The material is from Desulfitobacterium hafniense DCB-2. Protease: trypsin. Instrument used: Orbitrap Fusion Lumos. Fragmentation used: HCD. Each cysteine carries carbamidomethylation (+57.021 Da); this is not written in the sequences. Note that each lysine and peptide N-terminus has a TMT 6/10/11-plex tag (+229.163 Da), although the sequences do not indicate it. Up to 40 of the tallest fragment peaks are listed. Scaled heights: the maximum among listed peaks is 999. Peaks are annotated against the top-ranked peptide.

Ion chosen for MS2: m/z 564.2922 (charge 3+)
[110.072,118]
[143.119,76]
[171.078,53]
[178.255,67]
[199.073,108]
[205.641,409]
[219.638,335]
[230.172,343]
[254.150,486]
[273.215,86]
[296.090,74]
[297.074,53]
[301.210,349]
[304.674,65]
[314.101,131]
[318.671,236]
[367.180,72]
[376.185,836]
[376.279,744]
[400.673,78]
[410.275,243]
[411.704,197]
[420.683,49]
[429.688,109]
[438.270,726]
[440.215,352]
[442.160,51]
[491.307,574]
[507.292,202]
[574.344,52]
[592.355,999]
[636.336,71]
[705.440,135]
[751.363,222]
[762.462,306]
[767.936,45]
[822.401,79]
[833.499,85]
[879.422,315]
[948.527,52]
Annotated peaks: no ion series assigned
Putative peptide: unknown
Observed mass: 1689.855 Da